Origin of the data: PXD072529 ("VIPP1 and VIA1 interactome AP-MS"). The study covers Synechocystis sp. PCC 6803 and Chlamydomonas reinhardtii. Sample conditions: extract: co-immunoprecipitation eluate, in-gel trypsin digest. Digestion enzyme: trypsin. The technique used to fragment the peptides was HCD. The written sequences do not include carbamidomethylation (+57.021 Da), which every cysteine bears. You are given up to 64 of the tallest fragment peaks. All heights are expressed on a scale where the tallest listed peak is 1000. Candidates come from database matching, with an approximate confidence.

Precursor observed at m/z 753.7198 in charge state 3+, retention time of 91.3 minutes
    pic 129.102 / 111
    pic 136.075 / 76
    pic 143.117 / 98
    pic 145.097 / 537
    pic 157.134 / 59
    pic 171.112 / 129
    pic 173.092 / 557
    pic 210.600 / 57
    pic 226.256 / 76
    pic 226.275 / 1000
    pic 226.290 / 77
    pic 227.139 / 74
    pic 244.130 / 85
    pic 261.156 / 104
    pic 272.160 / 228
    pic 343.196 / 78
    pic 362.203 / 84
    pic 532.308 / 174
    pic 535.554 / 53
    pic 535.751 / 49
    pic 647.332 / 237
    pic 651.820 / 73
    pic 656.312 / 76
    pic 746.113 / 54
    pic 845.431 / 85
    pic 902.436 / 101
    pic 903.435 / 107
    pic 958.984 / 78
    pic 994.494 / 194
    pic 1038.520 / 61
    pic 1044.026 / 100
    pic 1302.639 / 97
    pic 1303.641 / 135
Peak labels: 261.16 y2+ +NK, 362.20 y3+ +T, 532.31 y5+ +GL, 647.33 y6+ +N(deam), 1302.64 y11+, 651.82 y11++, 902.44 y15++, 958.98 y16++ +L, 994.49 y17++ +A, 1044.03 y18++ +V, 173.09 b2+ +TA, 272.16 b3+ +V, 343.20 b4+ +A, 129.10 y1-H2O+, 244.13 y2-NH3+, 145.10 a2+, 143.12 int(AV-CO), 171.11 int(AV), 136.08 immonium Y, 1303.64 y11+ 13C
Possible identities: {"TAVALDCILHQNYLN(deam)GLTNK": 0.90}
PTMs: deamidation on N15
Elemental formula: C98H159N27O32S
Precursor error: +0.5 ppm
Intensity explained: 64%
Species: Chlamydomonas reinhardtii
Observed mass: 2258.138 Da